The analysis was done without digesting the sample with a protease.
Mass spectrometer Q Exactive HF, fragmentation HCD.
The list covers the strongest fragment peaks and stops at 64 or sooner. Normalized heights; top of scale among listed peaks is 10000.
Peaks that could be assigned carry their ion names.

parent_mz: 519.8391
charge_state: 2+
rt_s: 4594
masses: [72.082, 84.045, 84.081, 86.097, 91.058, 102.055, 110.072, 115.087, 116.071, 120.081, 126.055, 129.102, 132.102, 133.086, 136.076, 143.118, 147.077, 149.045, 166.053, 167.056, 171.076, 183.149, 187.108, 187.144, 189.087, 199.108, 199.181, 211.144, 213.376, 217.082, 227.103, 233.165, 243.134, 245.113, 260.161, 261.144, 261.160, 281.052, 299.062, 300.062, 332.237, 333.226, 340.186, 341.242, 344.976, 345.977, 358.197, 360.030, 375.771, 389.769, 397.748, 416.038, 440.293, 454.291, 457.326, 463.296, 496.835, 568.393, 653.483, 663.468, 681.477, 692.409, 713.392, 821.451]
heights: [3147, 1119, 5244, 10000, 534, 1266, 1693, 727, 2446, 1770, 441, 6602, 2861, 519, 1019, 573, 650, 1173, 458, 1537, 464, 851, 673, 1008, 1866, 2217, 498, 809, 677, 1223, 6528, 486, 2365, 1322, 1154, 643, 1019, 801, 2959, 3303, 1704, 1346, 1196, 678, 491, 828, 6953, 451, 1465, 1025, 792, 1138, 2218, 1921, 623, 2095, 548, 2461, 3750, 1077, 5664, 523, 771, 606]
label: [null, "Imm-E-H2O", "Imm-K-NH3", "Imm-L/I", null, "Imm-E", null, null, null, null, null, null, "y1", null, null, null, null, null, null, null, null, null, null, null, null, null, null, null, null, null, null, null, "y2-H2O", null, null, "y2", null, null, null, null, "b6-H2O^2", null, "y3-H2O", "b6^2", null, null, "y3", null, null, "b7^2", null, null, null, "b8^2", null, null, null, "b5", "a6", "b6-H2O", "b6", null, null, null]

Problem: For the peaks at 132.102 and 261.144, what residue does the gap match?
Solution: Spacing 129.042 -> glutamate (E), residue mass 129.043.

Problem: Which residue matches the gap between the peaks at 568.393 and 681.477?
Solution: The gap amounts to 113.084; the matching residue is leucine or isoleucine (L/I) at residue mass 113.084.

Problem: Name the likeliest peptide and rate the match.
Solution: RLLGKLPEL
Match confidence: 99%